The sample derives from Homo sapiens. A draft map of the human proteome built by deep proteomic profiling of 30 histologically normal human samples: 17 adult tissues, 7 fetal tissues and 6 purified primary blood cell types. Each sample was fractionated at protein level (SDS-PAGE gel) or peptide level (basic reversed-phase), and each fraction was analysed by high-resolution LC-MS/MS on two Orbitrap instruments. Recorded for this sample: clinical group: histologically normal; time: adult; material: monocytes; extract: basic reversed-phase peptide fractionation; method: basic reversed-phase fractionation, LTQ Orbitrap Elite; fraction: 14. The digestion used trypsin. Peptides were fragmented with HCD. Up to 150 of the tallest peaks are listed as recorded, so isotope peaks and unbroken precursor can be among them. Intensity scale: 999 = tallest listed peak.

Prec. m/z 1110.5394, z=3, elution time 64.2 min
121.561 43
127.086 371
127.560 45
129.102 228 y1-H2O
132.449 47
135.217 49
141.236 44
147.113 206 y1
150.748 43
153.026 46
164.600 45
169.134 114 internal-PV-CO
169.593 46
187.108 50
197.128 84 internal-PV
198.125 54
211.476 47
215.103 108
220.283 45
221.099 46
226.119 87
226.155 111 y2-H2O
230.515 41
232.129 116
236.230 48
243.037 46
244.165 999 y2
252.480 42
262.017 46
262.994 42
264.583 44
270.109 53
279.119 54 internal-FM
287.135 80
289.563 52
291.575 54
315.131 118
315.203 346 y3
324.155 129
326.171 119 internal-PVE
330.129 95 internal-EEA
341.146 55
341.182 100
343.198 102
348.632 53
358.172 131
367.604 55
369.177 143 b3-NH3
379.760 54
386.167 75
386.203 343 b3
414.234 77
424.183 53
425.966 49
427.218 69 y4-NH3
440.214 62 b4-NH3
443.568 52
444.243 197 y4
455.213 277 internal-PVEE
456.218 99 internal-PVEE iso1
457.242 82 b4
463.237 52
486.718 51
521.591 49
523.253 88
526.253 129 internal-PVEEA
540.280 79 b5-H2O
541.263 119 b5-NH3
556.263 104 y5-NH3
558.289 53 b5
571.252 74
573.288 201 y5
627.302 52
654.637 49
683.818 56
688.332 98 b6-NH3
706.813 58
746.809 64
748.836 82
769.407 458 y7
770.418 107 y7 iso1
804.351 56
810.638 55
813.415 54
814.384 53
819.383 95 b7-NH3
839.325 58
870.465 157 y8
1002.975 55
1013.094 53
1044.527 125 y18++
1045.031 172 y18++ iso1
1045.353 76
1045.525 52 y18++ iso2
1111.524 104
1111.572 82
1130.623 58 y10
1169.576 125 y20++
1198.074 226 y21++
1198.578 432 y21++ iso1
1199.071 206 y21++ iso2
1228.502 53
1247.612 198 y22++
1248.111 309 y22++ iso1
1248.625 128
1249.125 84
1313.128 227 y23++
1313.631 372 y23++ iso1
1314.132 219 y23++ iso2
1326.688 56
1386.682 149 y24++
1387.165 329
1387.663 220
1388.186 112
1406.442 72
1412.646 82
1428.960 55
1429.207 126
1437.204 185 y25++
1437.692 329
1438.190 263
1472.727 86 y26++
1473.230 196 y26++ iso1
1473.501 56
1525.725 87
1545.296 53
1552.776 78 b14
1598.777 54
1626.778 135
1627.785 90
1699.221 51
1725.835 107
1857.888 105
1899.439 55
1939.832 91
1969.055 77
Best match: (+43.01)-VDKATFMVGSYGPRPEEYEFLTPVEEAPK
Probability correct: 0.95
Modified residues: carbamylation on the N-terminus
Formula: C151H225N35O48S
Calculated mass: 3328.5962 Da
Mass error: +0.1 ppm
Explained intensity: 55%
Species: Homo sapiens
Observed mass: 3328.596 Da
Residues whose order the peaks leave open: V1-K3, S10-Y11, G12-R14, P15-E19, F20-L21, P23-V24